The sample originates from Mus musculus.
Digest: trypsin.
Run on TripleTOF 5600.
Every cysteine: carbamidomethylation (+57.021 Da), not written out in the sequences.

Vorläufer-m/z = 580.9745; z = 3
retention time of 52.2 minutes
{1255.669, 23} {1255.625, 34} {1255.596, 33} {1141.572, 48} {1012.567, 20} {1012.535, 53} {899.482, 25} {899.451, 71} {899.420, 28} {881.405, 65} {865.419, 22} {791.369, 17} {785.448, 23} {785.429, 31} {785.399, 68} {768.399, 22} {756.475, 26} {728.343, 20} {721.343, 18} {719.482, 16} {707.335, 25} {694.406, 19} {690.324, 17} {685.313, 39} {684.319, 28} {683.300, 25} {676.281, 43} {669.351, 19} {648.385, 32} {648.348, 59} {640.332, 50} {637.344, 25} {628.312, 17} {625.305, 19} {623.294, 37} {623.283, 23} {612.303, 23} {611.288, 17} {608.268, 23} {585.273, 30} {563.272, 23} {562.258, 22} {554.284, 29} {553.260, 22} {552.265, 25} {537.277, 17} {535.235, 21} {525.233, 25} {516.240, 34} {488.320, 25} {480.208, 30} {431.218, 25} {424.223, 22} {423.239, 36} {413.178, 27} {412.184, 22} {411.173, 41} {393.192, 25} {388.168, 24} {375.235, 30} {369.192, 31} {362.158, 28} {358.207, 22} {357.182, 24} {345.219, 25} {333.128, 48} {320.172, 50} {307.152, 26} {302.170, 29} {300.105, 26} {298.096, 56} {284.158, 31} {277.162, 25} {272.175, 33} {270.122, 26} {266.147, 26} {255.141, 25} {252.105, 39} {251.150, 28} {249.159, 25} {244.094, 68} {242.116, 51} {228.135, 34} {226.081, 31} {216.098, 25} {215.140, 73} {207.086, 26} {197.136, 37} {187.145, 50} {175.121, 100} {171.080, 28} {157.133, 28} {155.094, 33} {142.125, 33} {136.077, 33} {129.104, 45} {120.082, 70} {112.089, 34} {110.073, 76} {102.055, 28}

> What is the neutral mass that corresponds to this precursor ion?
Take the m/z, subtract 1.00728, multiply what remains by 3, and you get 1739.902 Da.

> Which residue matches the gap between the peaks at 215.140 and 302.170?
The residue mass of serine (S) is 87.032, which matches the gap of 87.030.

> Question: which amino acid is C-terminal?
That is arginine (R).

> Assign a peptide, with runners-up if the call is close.
LTSAINELNHCLSLR
Chance of being right: 99%

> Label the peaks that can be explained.
175.12: y1 +R
375.24: y3 +SL
488.32: y4 +L
648.35: y5 +C
785.40: y6 +H
899.45: y7 +N
1012.54: y8 +L
1141.57: y9 +E
1255.63: y10 +N
628.31: y10²⁺
215.14: b2 +LT
302.17: b3 +S
358.21: y3-NH3
284.16: b3-H2O
187.15: a2
102.06: E immonium
110.07: H immonium

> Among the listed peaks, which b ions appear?
b2 and b3.

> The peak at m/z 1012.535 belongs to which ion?
It is y8 at m/z 1012.535: the last 8 residues (LNHCLSLR), charge 1+.